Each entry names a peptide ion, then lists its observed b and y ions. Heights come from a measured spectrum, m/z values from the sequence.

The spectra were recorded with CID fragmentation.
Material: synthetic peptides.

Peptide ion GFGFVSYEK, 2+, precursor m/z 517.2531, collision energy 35
147.113	1 [y1]
205.097	22 [b2]
262.119	8 [b3]
276.155	2 [y2]
313.163	1 [y5²⁺]
409.187	21 [b4]
415.208	4 [y7²⁺]
439.219	7 [y3]
488.742	4 [y8²⁺]
508.255	72 [b5]
526.251	29 [y4]
595.287	5 [b6]
625.319	57 [y5]
758.351	1 [b7]
772.388	15 [y6]
829.409	100 [y7]
887.393	6 [b8]
976.477	1 [y8]

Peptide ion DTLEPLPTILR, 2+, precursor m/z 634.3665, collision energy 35
217.082	1 [b2]
288.203	1 [y2]
300.197	1 [y5²⁺]
330.166	5 [b3]
356.739	1 [y6²⁺]
401.287	1 [y3]
405.266	5 [y7²⁺]
459.209	38 [b4]
469.787	2 [y8²⁺]
502.335	1 [y4]
526.329	6 [y9²⁺]
556.261	1 [b5]
576.853	1 [y10²⁺]
599.388	9 [y5]
669.345	4 [b6]
712.472	1 [y6]
766.398	1 [b7]
809.524	100 [y7]
867.446	1 [b8]
938.567	9 [y8]
980.530	1 [b9]
1051.651	1 [y9]
1093.614	1 [b10]

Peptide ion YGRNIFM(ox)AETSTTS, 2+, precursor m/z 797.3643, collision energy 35
308.145	5 [y3]
377.193	9 [b3]
395.177	8 [y4]
485.234	2 [b8²⁺]
491.236	11 [b4]
496.225	20 [y5]
600.279	35 [b10²⁺]
604.320	40 [b5]
625.268	19 [y6]
643.795	22 [b11²⁺]
687.322	9 [y12²⁺]
694.319	59 [b12²⁺]
696.305	23 [y7]
715.833	5 [y13²⁺]
744.843	66 [b13²⁺]
751.389	50 [b6]
843.340	15 [y8]
898.424	63 [b7]
969.461	46 [b8]
990.408	25 [y9]
1098.504	100 [b9]
1103.493	22 [y10]
1199.551	69 [b10]
1217.535	2 [y11]
1286.583	36 [b11]
1387.631	20 [b12]

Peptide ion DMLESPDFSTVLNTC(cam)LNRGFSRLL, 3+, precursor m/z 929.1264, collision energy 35
318.197	1 [y5²⁺]
360.159	4 [b3]
401.287	1 [y3]
424.759	1 [y7²⁺]
488.319	1 [y4]
489.201	5 [b4]
538.322	1 [y9²⁺]
576.233	4 [b5]
618.338	1 [y10²⁺]
635.388	1 [y5]
668.861	1 [y11²⁺]
673.286	1 [b6]
692.409	1 [y6]
725.883	2 [y12²⁺]
782.425	3 [y13²⁺]
788.313	1 [b7]
831.959	1 [y14²⁺]
882.483	2 [y15²⁺]
935.382	1 [b8]
962.553	1 [y8]
999.533	4 [y17²⁺]
1022.414	1 [b9]
1047.485	1 [b18²⁺]
1057.047	3 [y18²⁺]
1075.637	1 [y9]
1075.996	1 [b19²⁺]
1105.573	82 [y19²⁺]
1123.461	1 [b10]
1149.089	100 [y20²⁺]
1149.530	100 [b20²⁺]
1193.046	1 [b21²⁺]
1213.610	66 [y21²⁺]
1222.530	1 [b11]
1235.668	1 [y10]
1270.152	21 [y22²⁺]
1271.097	9 [b22²⁺]
1327.639	1 [b23²⁺]
1335.614	1 [b12]
1335.673	1 [y23²⁺]
1336.715	1 [y11]
1449.657	1 [b13]
1450.758	1 [y12]
1550.704	1 [b14]
1563.842	1 [y13]
1710.735	1 [b15]
1823.819	1 [b16]
1937.862	1 [b17]